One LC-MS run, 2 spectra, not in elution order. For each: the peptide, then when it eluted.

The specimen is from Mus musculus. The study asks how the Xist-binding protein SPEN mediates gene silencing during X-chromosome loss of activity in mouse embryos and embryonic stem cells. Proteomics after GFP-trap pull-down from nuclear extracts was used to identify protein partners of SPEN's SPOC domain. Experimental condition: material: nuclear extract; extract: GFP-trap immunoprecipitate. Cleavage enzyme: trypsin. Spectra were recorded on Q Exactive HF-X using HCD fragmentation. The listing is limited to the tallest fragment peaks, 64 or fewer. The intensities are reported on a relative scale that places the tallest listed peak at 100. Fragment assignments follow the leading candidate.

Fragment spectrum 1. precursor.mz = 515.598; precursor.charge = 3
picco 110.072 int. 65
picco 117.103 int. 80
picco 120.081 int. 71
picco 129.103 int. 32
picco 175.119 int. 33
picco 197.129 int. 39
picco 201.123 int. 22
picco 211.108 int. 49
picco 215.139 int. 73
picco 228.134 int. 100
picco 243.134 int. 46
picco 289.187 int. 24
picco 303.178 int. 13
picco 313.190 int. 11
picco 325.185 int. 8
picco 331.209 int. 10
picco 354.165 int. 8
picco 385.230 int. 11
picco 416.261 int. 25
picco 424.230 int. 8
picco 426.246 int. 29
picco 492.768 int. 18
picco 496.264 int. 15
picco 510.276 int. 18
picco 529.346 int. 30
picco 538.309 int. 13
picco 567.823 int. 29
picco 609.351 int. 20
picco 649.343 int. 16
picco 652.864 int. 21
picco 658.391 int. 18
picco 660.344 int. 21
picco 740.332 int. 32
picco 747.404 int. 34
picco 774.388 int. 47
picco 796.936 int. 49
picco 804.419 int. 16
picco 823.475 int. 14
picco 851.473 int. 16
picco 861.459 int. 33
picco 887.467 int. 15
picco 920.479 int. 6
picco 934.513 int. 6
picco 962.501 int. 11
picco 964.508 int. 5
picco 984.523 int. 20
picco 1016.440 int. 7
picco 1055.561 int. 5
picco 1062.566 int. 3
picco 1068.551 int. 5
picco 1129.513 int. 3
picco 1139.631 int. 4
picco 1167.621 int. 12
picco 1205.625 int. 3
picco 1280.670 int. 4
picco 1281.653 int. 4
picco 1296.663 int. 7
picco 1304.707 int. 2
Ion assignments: 175.119 [y1], 303.178 [y2], 416.261 [y3], 529.346 [y4], 658.391 [y5], 920.479 [y7], 496.264 [b4], 740.332 [b6], 1016.440 [b8], 1129.513 [b9], 120.081 [F immonium]
Candidate peptides:
#1 RNPQEDFELIQR | high, 99%
Probable second peptide in the scan: VQLEVGRPQAPLNSFHAAK, charge 4, m/z 516.29; its peaks: 228.134 [b2], 289.187 [y3], 426.246 [y4], 660.344 [y6], 774.388 [y7], 887.467 [y8], 984.523 [y9], 1055.561 [y10], 1280.670 [y12]
RT: 45.1 min

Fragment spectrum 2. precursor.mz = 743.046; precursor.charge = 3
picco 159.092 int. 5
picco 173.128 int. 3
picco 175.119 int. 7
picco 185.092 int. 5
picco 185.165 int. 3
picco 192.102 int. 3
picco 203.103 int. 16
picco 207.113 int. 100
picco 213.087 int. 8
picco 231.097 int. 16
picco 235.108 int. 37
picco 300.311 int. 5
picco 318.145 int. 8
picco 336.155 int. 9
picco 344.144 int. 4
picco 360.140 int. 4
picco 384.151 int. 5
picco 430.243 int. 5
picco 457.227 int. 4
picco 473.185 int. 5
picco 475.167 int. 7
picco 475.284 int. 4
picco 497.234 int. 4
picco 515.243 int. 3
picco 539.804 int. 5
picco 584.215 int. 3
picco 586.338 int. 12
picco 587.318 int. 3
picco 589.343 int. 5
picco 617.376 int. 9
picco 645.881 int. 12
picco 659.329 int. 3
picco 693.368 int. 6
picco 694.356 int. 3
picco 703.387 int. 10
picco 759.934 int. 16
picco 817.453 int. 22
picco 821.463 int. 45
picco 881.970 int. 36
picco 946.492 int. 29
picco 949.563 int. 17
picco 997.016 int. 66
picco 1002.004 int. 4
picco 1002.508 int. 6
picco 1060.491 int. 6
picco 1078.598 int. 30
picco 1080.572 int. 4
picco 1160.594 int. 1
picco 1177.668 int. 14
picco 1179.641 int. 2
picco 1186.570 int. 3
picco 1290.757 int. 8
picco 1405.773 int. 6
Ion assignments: 617.376 [y5], 821.463 [y7], 949.563 [y8], 475.284 [y8 2+], 1078.598 [y9], 539.804 [y9 2+], 1177.668 [y10], 589.343 [y10 2+], 1290.757 [y11], 645.881 [y11 2+], 1405.773 [y12], 703.387 [y12 2+], 759.934 [y13 2+], 817.453 [y14 2+], 881.970 [y15 2+], 946.492 [y16 2+], 997.016 [y17 2+], 235.108 [b2], 336.155 [b3], 318.145 [b3-H2O], 207.113 [a2], 203.103 [int. TE-CO], 213.087 [int. TE-H2O], 231.097 [int. TE], 344.144 [int. DLD], 360.140 [int. TEE], 457.227 [int. DLDL], 473.185 [int. EDLD], 475.167 [int. TEED]
Candidate peptides:
#1 AYTEEDLDLVEKGFSNLRK | high, 99%
RT: 64.9 min